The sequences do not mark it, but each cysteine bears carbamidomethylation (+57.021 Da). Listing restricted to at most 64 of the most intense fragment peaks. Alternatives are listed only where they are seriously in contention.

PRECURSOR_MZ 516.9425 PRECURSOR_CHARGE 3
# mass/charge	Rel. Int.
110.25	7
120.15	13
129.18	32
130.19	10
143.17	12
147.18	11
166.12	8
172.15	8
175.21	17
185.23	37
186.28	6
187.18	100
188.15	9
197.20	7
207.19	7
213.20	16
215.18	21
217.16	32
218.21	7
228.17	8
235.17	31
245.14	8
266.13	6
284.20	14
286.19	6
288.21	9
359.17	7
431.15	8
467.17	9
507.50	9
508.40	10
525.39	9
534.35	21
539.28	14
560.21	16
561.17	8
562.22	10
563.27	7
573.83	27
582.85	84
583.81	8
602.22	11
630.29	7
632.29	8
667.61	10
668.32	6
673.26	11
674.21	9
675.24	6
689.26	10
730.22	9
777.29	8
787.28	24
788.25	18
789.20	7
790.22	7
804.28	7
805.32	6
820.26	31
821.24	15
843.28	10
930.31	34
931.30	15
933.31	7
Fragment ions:
mz,ion
175.21,y1 +R
602.22,y5
730.22,y6 +Q
843.28,y7 +L
930.31,y8 +S
534.35,y9(2+) +H
582.85,y10(2+) +P
632.29,y11(2+) +V
215.18,b2 +TI
286.19,b3 +A
630.29,b12(2+)
525.39,y9-H2O(2+)
197.20,b2-H2O
187.18,a2
110.25,Imm-H
931.30,y8 13C
Hits:
- TIAVPHSLQSPQDR (confidence 0.99)
Mods: none; Monoisotopic mass: 1547.8056 Da; Mass error: +0.0 ppm; Bonds covered: 10 of 13; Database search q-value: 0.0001; Precursor neutral mass: 1547.806 Da; Order not fixed by the main ion series: T1-I2, S10-Q12

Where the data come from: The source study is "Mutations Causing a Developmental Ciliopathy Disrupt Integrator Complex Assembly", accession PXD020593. The study's record names Drosophila melanogaster and Homo sapiens. Conditions of this sample: strain: S2. Protease for the digest: trypsin. Data acquired on Orbitrap Fusion. Fragment m/z values are accurate only to about 0.5.